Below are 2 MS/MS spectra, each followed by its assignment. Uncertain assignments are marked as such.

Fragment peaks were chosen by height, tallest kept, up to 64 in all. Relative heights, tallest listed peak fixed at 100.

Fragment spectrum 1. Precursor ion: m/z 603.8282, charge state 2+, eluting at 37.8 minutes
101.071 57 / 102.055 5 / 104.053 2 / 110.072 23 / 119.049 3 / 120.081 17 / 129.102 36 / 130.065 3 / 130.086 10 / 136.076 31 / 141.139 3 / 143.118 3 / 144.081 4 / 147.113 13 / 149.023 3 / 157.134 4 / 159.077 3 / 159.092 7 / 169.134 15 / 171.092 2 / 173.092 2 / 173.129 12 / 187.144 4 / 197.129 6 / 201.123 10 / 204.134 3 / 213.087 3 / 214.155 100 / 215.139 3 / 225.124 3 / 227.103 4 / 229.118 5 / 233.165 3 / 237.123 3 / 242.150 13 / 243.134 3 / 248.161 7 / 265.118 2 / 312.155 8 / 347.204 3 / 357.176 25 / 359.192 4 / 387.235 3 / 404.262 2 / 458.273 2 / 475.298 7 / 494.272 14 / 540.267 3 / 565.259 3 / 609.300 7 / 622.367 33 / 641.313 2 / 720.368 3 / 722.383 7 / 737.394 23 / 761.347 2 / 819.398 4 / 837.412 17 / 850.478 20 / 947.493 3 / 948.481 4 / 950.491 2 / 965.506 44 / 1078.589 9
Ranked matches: {"[Carbamidomethyl]-ALDIDFATRK": "likely"}
Fragment ions: a1+ = 101.071; immonium F = 120.081; y1-H2O+ = 129.102; y1-NH3+ = 130.086; y1+ = 147.113; AT internal = 173.092; LD-CO internal = 201.123; a2+ = 214.155; LD internal = 229.118; b2+ = 242.150; b3+ = 357.176; y3-NH3+ = 387.235; y3+ = 404.262; y4-NH3+ = 458.273; y4+ = 475.298; y5+ = 622.367; y6-NH3+ = 720.368; y6+ = 737.394; y7+ = 850.478; y8-H2O+ = 947.493; y8-NH3+ = 948.481; y8+ = 965.506; y9+ = 1078.589

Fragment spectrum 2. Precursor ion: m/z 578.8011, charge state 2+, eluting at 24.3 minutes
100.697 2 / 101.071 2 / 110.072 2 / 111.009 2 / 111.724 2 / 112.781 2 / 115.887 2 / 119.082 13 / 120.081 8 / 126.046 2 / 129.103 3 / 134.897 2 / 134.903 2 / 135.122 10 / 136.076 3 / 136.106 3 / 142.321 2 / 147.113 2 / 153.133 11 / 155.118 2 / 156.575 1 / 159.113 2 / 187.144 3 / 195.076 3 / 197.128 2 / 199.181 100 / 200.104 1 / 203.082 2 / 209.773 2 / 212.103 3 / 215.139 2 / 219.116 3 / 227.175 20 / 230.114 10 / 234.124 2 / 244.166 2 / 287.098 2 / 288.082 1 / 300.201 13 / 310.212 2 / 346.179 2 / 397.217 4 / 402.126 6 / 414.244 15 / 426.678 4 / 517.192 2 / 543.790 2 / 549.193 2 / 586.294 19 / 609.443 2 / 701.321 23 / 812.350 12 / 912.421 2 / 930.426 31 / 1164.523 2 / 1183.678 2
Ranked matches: {"IITQDGDNFK[Label:13C(6)]": "near certain"}
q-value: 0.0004; Protein's organism: Mus musculus
Fragment ions: immonium Q = 101.071; immonium F = 120.081; y1-H2O+ = 135.122; y1-NH3+ = 136.106; y1+ = 153.133; IT-CO internal = 187.144; IT-H2O internal = 197.128; a2+ = 199.181; TQ-H2O internal = 212.103; IT internal = 215.139; b2+ = 227.175; TQ internal = 230.114; GDN internal = 287.098; DGD internal = 288.082; y2+ = 300.201; b3-H2O+ = 310.212; y3-NH3+ = 397.217; DGDN internal = 402.126; y3+ = 414.244; y5+ = 586.294; y6+ = 701.321; y7-NH3+ = 812.350; y8-H2O+ = 912.421; y8+ = 930.426

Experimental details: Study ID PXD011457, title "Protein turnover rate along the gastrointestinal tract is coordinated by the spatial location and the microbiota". In terms of species, the sample is from Mus musculus. Proteins were cut into peptides with trypsin. The peptide ions were fragmented by HCD.